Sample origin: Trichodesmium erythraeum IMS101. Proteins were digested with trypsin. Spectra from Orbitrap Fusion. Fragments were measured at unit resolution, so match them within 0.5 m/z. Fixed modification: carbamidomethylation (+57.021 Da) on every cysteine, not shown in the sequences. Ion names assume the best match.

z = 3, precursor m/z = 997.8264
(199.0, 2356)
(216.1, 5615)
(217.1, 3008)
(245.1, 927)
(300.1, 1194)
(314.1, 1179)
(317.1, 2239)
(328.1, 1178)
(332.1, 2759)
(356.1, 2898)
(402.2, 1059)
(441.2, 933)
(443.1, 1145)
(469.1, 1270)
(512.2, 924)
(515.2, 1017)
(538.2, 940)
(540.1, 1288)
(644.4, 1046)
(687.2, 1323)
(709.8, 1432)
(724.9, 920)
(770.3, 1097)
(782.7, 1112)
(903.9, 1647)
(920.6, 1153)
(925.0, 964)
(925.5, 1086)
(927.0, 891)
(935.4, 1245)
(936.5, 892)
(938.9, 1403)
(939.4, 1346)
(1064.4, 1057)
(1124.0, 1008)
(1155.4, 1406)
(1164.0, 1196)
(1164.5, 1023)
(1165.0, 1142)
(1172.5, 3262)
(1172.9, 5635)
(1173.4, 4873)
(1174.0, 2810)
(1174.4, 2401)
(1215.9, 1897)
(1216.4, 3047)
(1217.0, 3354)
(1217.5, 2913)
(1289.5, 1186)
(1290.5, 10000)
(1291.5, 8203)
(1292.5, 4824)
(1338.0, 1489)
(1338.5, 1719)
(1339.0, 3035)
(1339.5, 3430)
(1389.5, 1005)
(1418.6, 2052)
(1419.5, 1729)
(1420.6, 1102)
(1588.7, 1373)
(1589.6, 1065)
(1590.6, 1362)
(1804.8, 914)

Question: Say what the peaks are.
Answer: y3 +LNR 402.2, y4 +I 515.2, y5 +E 644.4, y7 +YQ 935.4, y8 +E 1064.4, y10 +PE 1290.5, y11 +K 1418.6, y11²⁺ 709.8, y13 +GI 1588.7, y15 +SE 1804.8, y16²⁺ +A 938.9, y19²⁺ +EEI 1124.0, y20²⁺ +P 1172.9, y21²⁺ +S 1216.4, y22²⁺ +F 1289.5, y23²⁺ +P 1338.5, b2 +SQ 216.1, b3 +T 317.1, b2-NH3 199.0, b3-NH3 300.1, y7 isotope 936.5, y10 isotope 1291.5, y11 isotope 1419.5, y13 isotope 1589.6

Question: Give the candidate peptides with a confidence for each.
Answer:
  SQTPFSPEEIASEGIKPEEYQEILNR | 0.99